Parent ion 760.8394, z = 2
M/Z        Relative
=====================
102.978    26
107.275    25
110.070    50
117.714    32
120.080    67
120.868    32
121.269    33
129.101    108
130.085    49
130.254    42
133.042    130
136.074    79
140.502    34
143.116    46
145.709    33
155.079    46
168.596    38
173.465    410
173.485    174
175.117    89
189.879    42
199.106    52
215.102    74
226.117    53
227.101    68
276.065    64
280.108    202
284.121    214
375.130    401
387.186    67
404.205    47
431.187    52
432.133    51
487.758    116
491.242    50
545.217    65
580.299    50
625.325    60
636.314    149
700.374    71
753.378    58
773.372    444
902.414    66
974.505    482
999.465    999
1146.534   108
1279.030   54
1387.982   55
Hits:
1. VDC[+57.0215]FPEPNASQEK - almost certain
Formula: C64H97N17O24S | Intensity explained: 48% | Bonds covered: 6 of 12 | Measured neutral mass: 1519.664 Da
Ion assignments: 120.080 = imm. F, 129.101 = y(1)-H2O, 130.085 = y(1)-NH3, 133.042 = imm. C(cam), 199.106 = internal PE-CO, 215.102 = b(2), 227.101 = internal PE, 276.065 = internal DC[+57.0215], 375.130 = b(3), 387.186 = y(7)++, 491.242 = y(4), 773.372 = y(7), 902.414 = y(8), 999.465 = y(9), 1146.534 = y(10)

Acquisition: This one is from Labeo rohita. SDS lysis, FASP trypsin digestion, C18 tip cleanup; 1 ug peptides on Easy-nLC 1200 with Orbitrap Fusion, 120 min gradient, DDA, label-free quantification. Conditions of this sample: material: intestine tissue; treatment: vehicle (PBS injection); time: 48 hours post infection. Digest: trypsin. Run on Orbitrap Fusion, fragmented with HCD.